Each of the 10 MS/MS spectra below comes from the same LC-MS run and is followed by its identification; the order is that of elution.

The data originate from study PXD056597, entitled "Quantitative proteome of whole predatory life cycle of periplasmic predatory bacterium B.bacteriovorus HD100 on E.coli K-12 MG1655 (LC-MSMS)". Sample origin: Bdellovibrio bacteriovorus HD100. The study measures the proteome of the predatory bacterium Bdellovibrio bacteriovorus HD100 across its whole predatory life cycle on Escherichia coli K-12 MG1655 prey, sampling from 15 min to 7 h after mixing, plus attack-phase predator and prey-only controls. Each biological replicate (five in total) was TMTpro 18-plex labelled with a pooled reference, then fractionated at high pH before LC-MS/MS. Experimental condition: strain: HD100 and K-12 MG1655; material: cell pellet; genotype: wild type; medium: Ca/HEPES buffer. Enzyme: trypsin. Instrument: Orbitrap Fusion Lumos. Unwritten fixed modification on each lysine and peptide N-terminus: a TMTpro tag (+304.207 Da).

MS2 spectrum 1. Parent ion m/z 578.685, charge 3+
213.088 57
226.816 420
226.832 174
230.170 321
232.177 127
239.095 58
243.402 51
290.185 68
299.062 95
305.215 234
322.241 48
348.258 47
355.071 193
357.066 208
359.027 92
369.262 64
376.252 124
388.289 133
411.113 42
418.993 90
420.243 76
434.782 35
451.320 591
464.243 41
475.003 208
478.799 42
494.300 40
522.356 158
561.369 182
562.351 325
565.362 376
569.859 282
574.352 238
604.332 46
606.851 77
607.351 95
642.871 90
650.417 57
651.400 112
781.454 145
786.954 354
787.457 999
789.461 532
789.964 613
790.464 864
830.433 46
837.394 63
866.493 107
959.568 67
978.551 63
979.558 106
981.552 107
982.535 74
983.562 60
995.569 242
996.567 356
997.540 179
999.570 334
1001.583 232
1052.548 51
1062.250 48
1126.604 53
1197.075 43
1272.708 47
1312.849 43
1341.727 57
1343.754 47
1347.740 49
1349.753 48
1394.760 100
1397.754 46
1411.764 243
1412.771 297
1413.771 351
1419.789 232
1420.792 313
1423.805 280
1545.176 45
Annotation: 451.320 [y1+ +K], 522.356 [y2+ +A], 651.400 [y3+ +E], 866.493 [y5+ +SQ], 997.540 [y6+ +M], 369.262 [b1++ +K], 434.782 [b2++ +M], 606.851 [b5++ +SQE], 305.215 [intact tag], 607.351 [b5++ 13C]
Possible identities:
#1 KMSQEAK (prob. 0.90)
Monoisotopic mass: 1733.0327 Da
Share of listed intensity explained: 12%
Backbone bonds with an ion: 5 of 6
Source protein: Lon protease (lon, Q6MH16)
Organism: Bdellovibrio bacteriovorus

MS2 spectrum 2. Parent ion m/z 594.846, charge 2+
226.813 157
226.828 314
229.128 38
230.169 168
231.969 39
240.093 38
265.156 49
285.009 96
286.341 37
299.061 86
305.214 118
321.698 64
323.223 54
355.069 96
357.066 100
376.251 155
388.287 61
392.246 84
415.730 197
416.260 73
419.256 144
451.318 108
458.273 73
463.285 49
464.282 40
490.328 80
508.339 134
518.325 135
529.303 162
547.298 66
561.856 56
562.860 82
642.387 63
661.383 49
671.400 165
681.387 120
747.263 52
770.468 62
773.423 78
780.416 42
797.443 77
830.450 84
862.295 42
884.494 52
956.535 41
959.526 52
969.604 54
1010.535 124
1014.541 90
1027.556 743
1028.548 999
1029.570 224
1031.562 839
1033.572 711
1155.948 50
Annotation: 416.260 [y4+], 547.298 [y5+ +M], 797.443 [y7+ +HL], 392.246 [b1+ +S], 529.303 [b2+ +H], 642.387 [b3+ +L], 773.423 [b4+ +M], 830.450 [b5+ +G], 415.730 [b5++], 229.128 [y2-NH3+], 780.416 [y7-NH3+], 305.214 [intact tag]
Possible identities:
#1 SHLMGIAR (prob. 0.90)
Monoisotopic mass: 1187.6770 Da
Share of listed intensity explained: 14%
Backbone bonds with an ion: 5 of 7
Source protein: D-alanyl-D-alanine carboxypeptidease, putative (Bd1951, Q6MLQ6)
Organism: Bdellovibrio bacteriovorus

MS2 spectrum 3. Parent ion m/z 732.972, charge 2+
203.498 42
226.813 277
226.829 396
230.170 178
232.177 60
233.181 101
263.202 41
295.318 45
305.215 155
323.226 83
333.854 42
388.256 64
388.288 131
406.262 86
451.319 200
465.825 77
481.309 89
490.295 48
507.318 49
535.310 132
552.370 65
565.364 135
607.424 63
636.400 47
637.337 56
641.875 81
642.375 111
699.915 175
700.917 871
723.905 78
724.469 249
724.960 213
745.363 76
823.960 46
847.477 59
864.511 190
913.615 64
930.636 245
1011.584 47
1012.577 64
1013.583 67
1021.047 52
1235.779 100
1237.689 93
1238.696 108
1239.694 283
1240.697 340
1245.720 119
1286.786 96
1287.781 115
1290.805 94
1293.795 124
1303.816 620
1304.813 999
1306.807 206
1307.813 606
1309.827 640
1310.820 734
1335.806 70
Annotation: 607.424 [y2+ +KR], 930.636 [y5+ +PLL], 465.825 [y5++], 406.262 [b1+ +T], 535.310 [b2+ +E], 1290.805 [b6+], 913.615 [y5-NH3+], 507.318 [a2+], 724.469 [precursor-NH3++], 305.215 [intact tag]
Possible identities:
#1 TEPLLKR (prob. 0.85)
#2 other (prob. 0.15)
Monoisotopic mass: 1463.9321 Da
Share of listed intensity explained: 11%
Backbone bonds with an ion: 4 of 6
Source protein: Uncharacterized protein (Bd2456, Q6MKE2)
Organism: Bdellovibrio bacteriovorus

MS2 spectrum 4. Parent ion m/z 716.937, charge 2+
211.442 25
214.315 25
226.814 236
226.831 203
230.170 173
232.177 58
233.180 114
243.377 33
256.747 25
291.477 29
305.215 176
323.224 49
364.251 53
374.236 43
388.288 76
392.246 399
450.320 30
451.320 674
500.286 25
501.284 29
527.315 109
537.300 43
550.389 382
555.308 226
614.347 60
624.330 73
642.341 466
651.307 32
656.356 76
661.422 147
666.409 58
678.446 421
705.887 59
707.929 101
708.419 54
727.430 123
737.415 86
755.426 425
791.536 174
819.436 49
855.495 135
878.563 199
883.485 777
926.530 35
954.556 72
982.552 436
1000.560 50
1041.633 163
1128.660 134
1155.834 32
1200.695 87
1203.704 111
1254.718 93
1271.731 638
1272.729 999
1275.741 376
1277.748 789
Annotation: 451.320 [y1+ +K], 550.389 [y2+ +V], 678.446 [y3+ +Q], 791.536 [y4+ +I], 878.563 [y5+ +S], 1041.633 [y6+ +Y], 392.246 [b1+ +S], 555.308 [b2+ +Y], 642.341 [b3+ +S], 755.426 [b4+ +I], 883.485 [b5+ +Q], 982.552 [b6+ +V], 661.422 [y3-NH3+], 537.300 [b2-H2O+], 624.330 [b3-H2O+], 737.415 [b4-H2O+], 364.251 [a1+], 527.315 [a2+], 614.347 [a3+], 727.430 [a4+], 855.495 [a5+], 954.556 [a6+], 707.929 [precursor-H2O++], 708.419 [precursor-NH3++], 305.215 [intact tag]
Possible identities:
#1 SYSIQVK (prob. 0.99)
Monoisotopic mass: 1431.8583 Da
Share of listed intensity explained: 55%
Backbone bonds with an ion: 6 of 6
Source protein: Methyl-accepting chemotaxis protein (mcp, Q6MNZ1)
Organism: Bdellovibrio bacteriovorus

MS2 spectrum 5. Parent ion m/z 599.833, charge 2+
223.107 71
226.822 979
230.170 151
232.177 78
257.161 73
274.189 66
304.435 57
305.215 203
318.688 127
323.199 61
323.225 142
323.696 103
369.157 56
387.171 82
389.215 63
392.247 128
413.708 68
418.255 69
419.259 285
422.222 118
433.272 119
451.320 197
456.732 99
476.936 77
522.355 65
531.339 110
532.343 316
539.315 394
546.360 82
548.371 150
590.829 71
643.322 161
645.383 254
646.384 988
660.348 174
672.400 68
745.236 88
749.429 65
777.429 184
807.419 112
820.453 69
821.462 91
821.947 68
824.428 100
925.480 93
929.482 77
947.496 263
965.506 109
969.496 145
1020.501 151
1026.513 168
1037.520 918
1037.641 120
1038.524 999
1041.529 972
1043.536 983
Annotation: 274.189 [y2+ +VR], 660.348 [y6+], 807.419 [y7+ +F], 392.247 [b1+ +S], 539.315 [b2+ +F], 824.428 [b5+ +PMG], 925.480 [b6+ +T], 257.161 [y2-NH3+], 643.322 [y6-NH3+], 590.829 [precursor-H2O++], 305.215 [intact tag]
Possible identities:
#1 SFPMGTVR (prob. 0.90)
Monoisotopic mass: 1197.6501 Da
Share of listed intensity explained: 13%
Backbone bonds with an ion: 4 of 7

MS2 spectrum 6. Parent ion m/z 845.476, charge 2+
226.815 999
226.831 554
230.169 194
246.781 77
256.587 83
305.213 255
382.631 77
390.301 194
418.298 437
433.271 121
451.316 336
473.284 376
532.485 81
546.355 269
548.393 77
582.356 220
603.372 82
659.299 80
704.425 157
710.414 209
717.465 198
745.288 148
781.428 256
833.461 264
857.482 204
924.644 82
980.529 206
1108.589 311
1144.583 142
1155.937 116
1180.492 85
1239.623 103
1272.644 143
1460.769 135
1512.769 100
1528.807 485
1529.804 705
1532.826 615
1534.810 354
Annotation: 451.316 [y1+ +K], 582.356 [y2+ +M], 710.414 [y3+ +Q], 857.482 [y4+ +F], 1144.583 [y7+ +GTE], 1272.644 [y8+ +Q], 418.298 [b1+ +L], 546.355 [b2+ +Q], 603.372 [b3+ +G], 704.425 [b4+ +T], 833.461 [b5+ +E], 980.529 [b6+ +F], 1108.589 [b7+ +Q], 1239.623 [b8+ +M], 390.301 [a1+], 305.213 [intact tag]
Possible identities:
#1 LQGTEFQMK (prob. 0.99)
Monoisotopic mass: 1688.9417 Da
Share of listed intensity explained: 37%
Backbone bonds with an ion: 8 of 8
Source protein: methylated-DNA--[protein]-cysteine S-methyltransferase (ogt, Q6MQS1)
Organism: Bdellovibrio bacteriovorus

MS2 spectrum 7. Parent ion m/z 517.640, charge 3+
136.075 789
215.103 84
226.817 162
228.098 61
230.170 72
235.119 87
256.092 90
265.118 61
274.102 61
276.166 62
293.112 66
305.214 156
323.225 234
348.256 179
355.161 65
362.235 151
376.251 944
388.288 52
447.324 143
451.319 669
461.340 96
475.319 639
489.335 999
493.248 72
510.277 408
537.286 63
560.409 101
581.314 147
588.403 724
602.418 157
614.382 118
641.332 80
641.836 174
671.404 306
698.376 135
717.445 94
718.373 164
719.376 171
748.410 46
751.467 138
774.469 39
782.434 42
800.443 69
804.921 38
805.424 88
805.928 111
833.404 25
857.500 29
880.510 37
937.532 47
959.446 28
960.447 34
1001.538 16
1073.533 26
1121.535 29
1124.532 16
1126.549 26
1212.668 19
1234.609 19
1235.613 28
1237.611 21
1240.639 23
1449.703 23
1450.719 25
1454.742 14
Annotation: 451.319 [y1+ +K], 614.382 [y2+ +Y], 671.404 [y3+ +G], 800.443 [y4+ +E], 362.235 [b1+ +G], 475.319 [b2+ +L], 588.403 [b3+ +I], 751.467 [b4+ +Y], 880.510 [b5+ +E], 937.532 [b6+ +G], 782.434 [y4-H2O+], 447.324 [a2+], 560.409 [a3+], 265.118 [int YE-CO], 293.112 [int YE], 136.075 [imm. Y], 305.214 [intact tag]
Possible identities:
#1 GLIYEGYK (prob. 0.99)
Monoisotopic mass: 1549.9001 Da
Share of listed intensity explained: 43%
Backbone bonds with an ion: 7 of 7
Source protein: Isoleucine--tRNA ligase (ileS, Q6MKX0)
Organism: Bdellovibrio bacteriovorus

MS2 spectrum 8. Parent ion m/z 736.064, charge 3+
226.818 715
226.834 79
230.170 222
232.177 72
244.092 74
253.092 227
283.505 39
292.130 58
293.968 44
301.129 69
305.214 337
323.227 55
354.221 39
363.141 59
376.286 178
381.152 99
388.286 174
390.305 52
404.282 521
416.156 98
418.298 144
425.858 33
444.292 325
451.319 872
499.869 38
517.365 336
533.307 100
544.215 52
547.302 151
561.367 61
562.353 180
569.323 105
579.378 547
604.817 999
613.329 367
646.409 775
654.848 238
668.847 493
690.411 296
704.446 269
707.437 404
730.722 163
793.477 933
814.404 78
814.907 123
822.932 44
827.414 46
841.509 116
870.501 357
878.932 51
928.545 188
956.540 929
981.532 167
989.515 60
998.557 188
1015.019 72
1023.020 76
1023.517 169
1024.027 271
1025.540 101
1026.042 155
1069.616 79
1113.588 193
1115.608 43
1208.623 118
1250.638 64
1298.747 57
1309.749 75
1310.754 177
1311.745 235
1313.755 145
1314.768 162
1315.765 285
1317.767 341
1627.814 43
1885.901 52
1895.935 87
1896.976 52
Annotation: 451.319 [y1+ +K], 579.378 [y2+ +Q], 707.437 [y3+ +Q], 354.221 [y3++], 870.501 [y4+ +Y], 998.557 [y5+ +Q], 1113.588 [y6+ +D], 1250.638 [y7+ +H], 404.282 [b1+ +V], 517.365 [b2+ +L], 646.409 [b3+ +E], 793.477 [b4+ +F], 956.540 [b5+ +Y], 547.302 [b6++ +H], 1208.623 [b7+ +D], 604.817 [b7++], 668.847 [b8++ +Q], 1627.814 [b10+ +YQ], 814.404 [b10++], 561.367 [y2-H2O+], 562.353 [y2-NH3+], 690.411 [y3-NH3+], 981.532 [y5-NH3+], 376.286 [a1+], 928.545 [a5+], 244.092 [int DQ], 253.092 [int HD], 292.130 [int QY], 301.129 [int YH], 381.152 [int HDQ], 416.156 [int YHD], 544.215 [int YHDQ], 305.214 [intact tag], 814.907 [b10++ 13C]
Possible identities:
#1 VLEFYHDQYQQK (prob. 0.99)
Monoisotopic mass: 2205.1715 Da
Share of listed intensity explained: 62%
Backbone bonds with an ion: 11 of 11
Source protein: Methyl-accepting chemotaxis protein (Bd3092, Q6MIQ9)
Organism: Bdellovibrio bacteriovorus

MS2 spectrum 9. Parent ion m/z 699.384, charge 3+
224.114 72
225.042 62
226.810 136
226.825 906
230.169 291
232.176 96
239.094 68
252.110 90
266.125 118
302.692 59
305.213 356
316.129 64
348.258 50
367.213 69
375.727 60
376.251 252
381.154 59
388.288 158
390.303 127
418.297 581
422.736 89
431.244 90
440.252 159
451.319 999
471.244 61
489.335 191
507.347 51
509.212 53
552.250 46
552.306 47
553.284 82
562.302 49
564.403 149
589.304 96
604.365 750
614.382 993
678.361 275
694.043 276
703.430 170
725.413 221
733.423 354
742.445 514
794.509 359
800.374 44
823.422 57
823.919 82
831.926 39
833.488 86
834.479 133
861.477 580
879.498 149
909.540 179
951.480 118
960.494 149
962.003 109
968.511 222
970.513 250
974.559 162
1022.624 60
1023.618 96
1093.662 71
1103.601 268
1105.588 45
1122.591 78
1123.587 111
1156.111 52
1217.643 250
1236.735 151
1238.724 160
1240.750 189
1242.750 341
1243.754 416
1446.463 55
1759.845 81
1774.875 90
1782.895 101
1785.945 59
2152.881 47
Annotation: 451.319 [y1+ +K], 614.382 [y2+ +Y], 742.445 [y3+ +Q], 879.498 [y4+ +H], 440.252 [y4++], 1122.591 [y6+ +EN], 418.297 [b1+ +L], 733.423 [b3+ +WE], 861.477 [b4+ +Q], 974.559 [b5+ +I], 1103.601 [b6+ +E], 1217.643 [b7+ +N], 823.422 [b10++ +HQY], 725.413 [y3-NH3+], 553.284 [y6-NH3++], 390.303 [a1+], 833.488 [a4+], 381.154 [int ENH], 509.212 [int ENHQ], 305.213 [intact tag], 823.919 [b10++ 13C]
Possible identities:
#1 LWEQIENHQYK (prob. 0.99)
Monoisotopic mass: 2095.1348 Da
Share of listed intensity explained: 42%
Backbone bonds with an ion: 9 of 10
Source protein: Metallo-beta-lactamase superfamily protein (Bd2387, Q6MKK1)
Organism: Bdellovibrio bacteriovorus

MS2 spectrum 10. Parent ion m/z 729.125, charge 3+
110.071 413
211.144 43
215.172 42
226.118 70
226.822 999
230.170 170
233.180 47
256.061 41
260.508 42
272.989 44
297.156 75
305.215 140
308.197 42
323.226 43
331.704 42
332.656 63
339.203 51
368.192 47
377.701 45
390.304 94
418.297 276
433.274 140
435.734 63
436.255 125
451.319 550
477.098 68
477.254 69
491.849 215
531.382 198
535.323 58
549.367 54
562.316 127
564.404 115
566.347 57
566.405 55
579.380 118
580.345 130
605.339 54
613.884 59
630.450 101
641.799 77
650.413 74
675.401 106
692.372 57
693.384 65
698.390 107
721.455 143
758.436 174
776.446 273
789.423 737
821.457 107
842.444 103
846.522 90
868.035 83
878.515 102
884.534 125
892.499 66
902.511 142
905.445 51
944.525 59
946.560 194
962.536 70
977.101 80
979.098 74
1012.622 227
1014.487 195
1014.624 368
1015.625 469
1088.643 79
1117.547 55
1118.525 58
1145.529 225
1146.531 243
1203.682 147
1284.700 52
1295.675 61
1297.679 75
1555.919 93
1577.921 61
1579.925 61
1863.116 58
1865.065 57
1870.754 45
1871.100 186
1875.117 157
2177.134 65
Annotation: 451.319 [y1+ +K], 491.849 [y3++ +VK], 549.367 [y4++ +D], 613.884 [y5++ +E], 1555.919 [y8+ +SEL], 884.534 [y10++ +IV], 418.297 [b1+ +I], 531.382 [b2+ +I], 630.450 [b3+ +V], 846.522 [b5+ +SE], 1088.643 [b7+ +LE], 1203.682 [b8+ +D], 868.035 [b10++ +VK], 390.304 [a1+], 305.215 [intact tag]
Possible identities:
#1 IIVSELEDVKK (prob. 0.99)
Monoisotopic mass: 2184.3551 Da
Share of listed intensity explained: 20%
Backbone bonds with an ion: 8 of 10
Source protein: DNA gyrase subunit A (gyrA, Q6MRR7)
Organism: Bdellovibrio bacteriovorus